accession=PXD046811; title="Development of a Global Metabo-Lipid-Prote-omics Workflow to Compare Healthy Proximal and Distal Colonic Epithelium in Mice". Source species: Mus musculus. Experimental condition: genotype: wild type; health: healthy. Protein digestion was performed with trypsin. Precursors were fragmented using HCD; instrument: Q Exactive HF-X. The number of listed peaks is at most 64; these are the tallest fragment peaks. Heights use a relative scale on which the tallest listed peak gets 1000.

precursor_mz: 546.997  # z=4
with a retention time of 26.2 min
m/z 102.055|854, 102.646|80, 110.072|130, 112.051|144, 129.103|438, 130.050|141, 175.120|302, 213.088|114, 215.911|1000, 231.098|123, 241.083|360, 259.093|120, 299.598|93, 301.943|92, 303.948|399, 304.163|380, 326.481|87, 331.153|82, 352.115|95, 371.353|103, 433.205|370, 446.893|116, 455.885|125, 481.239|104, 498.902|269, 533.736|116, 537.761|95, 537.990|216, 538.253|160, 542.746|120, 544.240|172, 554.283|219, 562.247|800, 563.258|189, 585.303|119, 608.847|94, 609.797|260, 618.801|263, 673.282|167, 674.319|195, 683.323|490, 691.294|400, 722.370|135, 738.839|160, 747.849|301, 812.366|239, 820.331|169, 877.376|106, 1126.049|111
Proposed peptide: GRELEHKQEEEEEEEER
Conf.: 0.99
Close rivals: none
Molecular formula: C87H137N27O39 | Matched intensity: 64% | Cleavages seen: 10 of 16 | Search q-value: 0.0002 | Protein match: Chromogranin-A (Chga, P26339) | Precursor neutral mass: 2183.959 Da | Residues whose order the peaks leave open: G1-E5, K7-E9
Peak assignments: imm(E) 102.055, imm(H) 110.072, y1 175.120, internal-EE-CO 231.098, internal-EE-H2O 241.083, internal-EE 259.093, y2 304.163, y3 433.205, b11 3+ 455.885, b8-NH3 2+ 481.239, b12 3+ 498.902, parent-NH3 4+ 542.746, y4-H2O 544.240, b9 2+ 554.283, y4 562.247, b5 585.303, b10-H2O 2+ 609.797, b10 2+ 618.801, y5-H2O 673.282, b11-H2O 2+ 674.319, b11 2+ 683.323, y5 691.294, b6 722.370, b12-H2O 2+ 738.839, b12 2+ 747.849, b13 2+ 812.366, y6 820.331